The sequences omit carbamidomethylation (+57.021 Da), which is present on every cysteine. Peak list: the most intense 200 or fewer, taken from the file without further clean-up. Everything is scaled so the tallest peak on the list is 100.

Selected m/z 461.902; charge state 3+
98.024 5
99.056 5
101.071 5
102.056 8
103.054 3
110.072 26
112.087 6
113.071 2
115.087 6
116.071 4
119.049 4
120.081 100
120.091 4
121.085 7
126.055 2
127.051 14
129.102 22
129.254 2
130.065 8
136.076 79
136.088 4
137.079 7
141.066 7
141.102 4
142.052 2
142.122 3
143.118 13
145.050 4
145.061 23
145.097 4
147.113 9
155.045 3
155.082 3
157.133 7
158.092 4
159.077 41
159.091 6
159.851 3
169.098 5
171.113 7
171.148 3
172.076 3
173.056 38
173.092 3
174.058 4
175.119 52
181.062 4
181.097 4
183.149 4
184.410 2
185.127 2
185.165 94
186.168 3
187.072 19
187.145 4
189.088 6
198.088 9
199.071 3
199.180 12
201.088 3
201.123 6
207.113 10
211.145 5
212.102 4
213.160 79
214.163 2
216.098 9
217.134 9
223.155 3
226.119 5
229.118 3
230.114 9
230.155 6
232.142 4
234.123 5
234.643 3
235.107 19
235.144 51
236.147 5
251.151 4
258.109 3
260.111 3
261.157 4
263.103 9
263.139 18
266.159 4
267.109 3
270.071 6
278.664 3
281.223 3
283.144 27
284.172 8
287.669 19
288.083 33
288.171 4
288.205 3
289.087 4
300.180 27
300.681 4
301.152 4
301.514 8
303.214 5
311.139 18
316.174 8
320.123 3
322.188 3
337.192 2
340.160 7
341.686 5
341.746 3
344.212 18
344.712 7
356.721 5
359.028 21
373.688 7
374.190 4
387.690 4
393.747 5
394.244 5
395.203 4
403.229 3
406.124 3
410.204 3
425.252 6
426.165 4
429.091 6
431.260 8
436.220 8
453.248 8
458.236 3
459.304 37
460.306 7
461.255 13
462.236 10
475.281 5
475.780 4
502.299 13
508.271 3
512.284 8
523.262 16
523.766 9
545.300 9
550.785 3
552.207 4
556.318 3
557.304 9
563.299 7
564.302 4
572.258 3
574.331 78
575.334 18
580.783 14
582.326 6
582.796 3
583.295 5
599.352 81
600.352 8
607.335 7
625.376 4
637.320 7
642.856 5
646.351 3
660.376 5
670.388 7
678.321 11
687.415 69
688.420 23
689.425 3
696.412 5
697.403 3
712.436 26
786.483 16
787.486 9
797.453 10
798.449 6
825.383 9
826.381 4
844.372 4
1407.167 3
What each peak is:
y1 175.119
y2 303.214
y4 459.304
y4²⁺ 230.155
y5 574.331
y5²⁺ 287.669
y6 687.415
y6²⁺ 344.212
y7 786.483
y7²⁺ 393.747
y8²⁺ 475.281
b2 173.056
b3 288.083
y1-NH3 158.092
y5-NH3 557.304
y6-NH3 670.388
b2-H2O 155.045
b3-H2O 270.071
a2 145.061
internal-GDF 320.123
internal-DFY 426.165
immonium R-NH3 112.087
immonium F 120.081
immonium Y 136.076
immonium F+i 121.085
immonium Y+i 137.079
b2+i 174.058
y5²⁺+i 288.171
b3+i 289.087
y6²⁺+i 344.712
y4+i 460.306
y8²⁺+i 475.780
y5+i 575.334
y6+i 688.420
y6+2i 689.425
y7+i 787.486
Sequence: DGDFYVLN[Deamidated]GVKR - very strong
Mods: deamidation on N8 | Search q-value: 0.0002 | Neutral mass: 1382.684 Da

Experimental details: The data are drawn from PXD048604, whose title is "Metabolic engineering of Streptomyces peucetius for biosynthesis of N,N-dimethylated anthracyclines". Species of origin: Streptomyces peucetius subsp. caesius. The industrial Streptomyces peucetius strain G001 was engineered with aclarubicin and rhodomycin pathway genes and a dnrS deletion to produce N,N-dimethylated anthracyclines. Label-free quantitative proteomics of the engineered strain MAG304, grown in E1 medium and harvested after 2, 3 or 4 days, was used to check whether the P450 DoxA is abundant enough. The sample was digested using trypsin. The fragmentation method was HCD, and the measurements were made on Q Exactive HF.